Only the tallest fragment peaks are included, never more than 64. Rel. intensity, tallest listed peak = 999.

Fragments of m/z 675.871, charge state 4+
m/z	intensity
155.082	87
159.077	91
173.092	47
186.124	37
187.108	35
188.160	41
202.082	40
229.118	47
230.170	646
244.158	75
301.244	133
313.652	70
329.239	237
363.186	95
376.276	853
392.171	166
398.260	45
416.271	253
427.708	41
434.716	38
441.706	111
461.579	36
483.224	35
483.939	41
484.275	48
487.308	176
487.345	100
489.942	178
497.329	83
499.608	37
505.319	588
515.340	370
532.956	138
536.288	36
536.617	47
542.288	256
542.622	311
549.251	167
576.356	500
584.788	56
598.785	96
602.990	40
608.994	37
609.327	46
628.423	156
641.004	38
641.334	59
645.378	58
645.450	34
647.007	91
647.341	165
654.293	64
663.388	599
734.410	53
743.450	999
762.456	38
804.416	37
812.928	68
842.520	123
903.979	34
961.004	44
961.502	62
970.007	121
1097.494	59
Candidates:
1) [+229.1629]-VSVLDVPGPPGPIEISNVSAEK[+229.1629] with a calcium ion in place of two protons (+37.947 Da) (unlocalised) [good, 90%]
From protein: Titin (Ttn, A2ASS6)
Taxon: Mus musculus
Observed mass: 2699.455 Da
What each peak is: 155.08: int. PG, 159.08: int. SA, 187.11: int. SV, 202.08: int. SN, 229.12: int. LD, 230.17: whole tag, 244.16: y_2-H2O++, 301.24: a_1+, 329.24: b_1+, 376.28: y_1+, 398.26: b_2-H2O+, 416.27: b_2+, 487.31: y_2-H2O+, 487.35: a_3+, 497.33: b_3-H2O+, 505.32: y_2+, 515.34: b_3+, 576.36: y_3+, 628.42: b_4+, 645.38: y_4-H2O+, 663.39: y_4+, 743.45: b_5+, 762.46: y_5+, 804.42: y_13++, 842.52: b_6+

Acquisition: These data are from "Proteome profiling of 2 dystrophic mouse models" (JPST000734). Sample organism: Mus musculus. Sample details: strain: C57BL/6 background; material: tibialis anterior muscle; health: mixed: healthy and Duchenne muscular dystrophy models; time: 80 weeks of age; multiplexed genotypes: wild type, mdx, mdx52 (3 mice each); fraction: IEF fraction 29. enzyme=trypsin. These are HCD spectra acquired on Q Exactive.